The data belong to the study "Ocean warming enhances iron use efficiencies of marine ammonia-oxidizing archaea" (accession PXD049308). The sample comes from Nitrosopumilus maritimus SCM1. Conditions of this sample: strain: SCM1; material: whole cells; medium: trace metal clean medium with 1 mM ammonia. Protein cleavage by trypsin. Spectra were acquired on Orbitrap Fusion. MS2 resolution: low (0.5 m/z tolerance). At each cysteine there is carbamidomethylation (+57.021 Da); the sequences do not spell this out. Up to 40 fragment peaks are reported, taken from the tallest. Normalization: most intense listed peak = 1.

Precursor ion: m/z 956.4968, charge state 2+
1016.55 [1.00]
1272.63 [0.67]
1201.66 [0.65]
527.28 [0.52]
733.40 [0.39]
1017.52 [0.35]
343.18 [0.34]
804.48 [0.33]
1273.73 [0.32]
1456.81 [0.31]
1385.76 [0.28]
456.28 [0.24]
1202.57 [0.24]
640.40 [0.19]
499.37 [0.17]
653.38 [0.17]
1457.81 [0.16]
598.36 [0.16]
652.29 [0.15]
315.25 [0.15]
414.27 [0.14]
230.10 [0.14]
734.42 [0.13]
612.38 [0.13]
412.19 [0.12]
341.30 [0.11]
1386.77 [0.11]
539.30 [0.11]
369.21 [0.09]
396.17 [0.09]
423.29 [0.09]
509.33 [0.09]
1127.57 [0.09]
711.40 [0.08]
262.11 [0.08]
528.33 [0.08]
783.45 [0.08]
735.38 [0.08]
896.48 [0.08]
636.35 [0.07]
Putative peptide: DGGLIAIAGQPDAPNVEFK
Confidence in the match: 0.99
PTMs: none; Calculated monoisotopic mass: 1910.9738 Da; Mass error: +2.7 ppm; Share of listed intensity explained: 84%; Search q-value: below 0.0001; Source protein: MIP18 family-like domain-containing protein (Nmar_0172, A9A1U7); Location: 193-211; Protein's organism: Nitrosopumilus maritimus; Order not fixed by the main ion series: D1-G3, G9-Q10, P11-D12, N15-V16, E17-K19
Annotated peaks: 230.10 (b3) | 315.25 (a4) | 343.18 (b4) | 423.29 (y3) | 456.28 (b5) | 499.37 (a6) | 509.33 (b6-H2O) | 527.28 (b6) | 528.33 (b6 13C) | 612.38 (a7) | 636.35 (y5) | 640.40 (b7) | 711.40 (b8) | 733.40 (y6) | 734.42 (y6 13C) | 804.48 (y7) | 896.48 (b10) | 1016.55 (y9) | 1017.52 (y9 13C) | 1127.57 (y10-NH3) | 1201.66 (y11) | 1202.57 (y11 13C) | 1272.63 (y12) | 1273.73 (y12 13C) | 1385.76 (y13) | 1386.77 (y13 13C) | 1456.81 (y14) | 1457.81 (y14 13C)